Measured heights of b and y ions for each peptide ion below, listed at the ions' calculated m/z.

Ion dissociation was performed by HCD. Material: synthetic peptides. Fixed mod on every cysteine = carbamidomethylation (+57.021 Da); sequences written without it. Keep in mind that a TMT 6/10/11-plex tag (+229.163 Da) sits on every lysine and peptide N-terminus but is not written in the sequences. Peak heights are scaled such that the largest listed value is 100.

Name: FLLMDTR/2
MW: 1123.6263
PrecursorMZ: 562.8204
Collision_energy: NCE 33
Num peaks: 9
175.119 4 y1
276.167 100 y2
377.239 6 b1
490.323 5 b2
603.407 6 b3
734.447 3 b4
748.402 2 y6
849.474 47 b5
950.522 1 b6

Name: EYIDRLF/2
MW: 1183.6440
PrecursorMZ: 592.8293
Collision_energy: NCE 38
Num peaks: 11
166.086 19 y1
279.170 15 y2
359.213 41 b1
435.271 70 y3
453.748 100 b5(2+)
510.290 11 b6(2+)
522.276 52 b2
635.360 41 b3
663.382 4 y5
750.387 81 b4
826.446 33 y6

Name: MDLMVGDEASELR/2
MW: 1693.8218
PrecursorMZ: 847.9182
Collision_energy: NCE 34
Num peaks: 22
175.119 49 y1
288.203 56 y2
361.211 19 b1
417.246 3 y3
476.238 100 b2
504.278 5 y4
575.315 25 y5
589.322 46 b3
704.357 58 y6
720.362 68 b4
819.431 28 b5
876.406 23 y8
975.474 15 y9
991.479 38 b7
1106.515 17 y10
1120.522 15 b8
1191.559 7 b9
1219.599 42 y11
1278.591 5 b10
1334.626 15 y12
1407.633 6 b11
1520.717 6 b12

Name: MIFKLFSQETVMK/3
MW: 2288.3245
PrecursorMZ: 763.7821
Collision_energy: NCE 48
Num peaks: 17
361.211 100 b1
376.276 80 y1
474.295 57 b2
489.814 36 b4(2+)
507.316 48 y2
546.356 18 b5(2+)
606.385 25 y3
619.890 14 b6(2+)
621.363 25 b3
663.406 9 b7(2+)
707.432 16 y4
727.436 11 b8(2+)
791.957 9 b9(2+)
836.475 6 y5
978.621 10 b4
1051.566 6 y7
1091.705 4 b5

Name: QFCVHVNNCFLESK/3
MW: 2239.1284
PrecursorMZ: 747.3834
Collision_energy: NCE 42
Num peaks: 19
120.081 15 imm(F)
358.229 39 b1
376.276 37 y1
451.231 41 b5(2+)
463.308 48 y2
500.765 7 b6(2+)
505.297 35 b2
557.787 9 b7(2+)
592.350 30 y3
614.808 7 b8(2+)
665.328 100 b3
705.434 18 y4
764.396 68 b4
852.503 8 y5
901.455 9 b5
1000.524 2 b6
1012.534 2 y6
1126.576 2 y7
1240.619 2 y8

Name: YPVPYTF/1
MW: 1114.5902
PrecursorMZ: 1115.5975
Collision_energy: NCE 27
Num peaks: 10
267.134 4 y2
393.234 50 b1
490.286 11 b2
527.250 44 y4
589.355 100 b3
626.318 1 y5
686.407 1 b4
723.371 29 y6
849.471 14 b5
950.518 11 b6

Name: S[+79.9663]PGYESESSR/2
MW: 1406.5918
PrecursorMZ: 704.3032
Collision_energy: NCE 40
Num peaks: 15
175.119 39 y1
262.151 7 y2
349.183 35 y3
397.169 59 b1
429.185 2 y7(2+)
478.226 4 y4
506.223 5 y9(2+)
551.243 8 b3
565.258 34 y5
694.300 11 y6
714.306 8 b4
843.349 6 b5
857.364 9 y7
914.385 19 y8
1011.438 100 y9

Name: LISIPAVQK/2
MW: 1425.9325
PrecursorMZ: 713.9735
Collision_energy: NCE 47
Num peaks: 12
343.254 100 b1
376.276 29 y1
386.250 1 y5(2+)
456.338 47 b2
504.334 19 y2
543.370 55 b3
603.403 9 y3
656.454 8 b4
674.440 4 y4
771.493 19 y5
824.544 2 b6
884.577 1 y6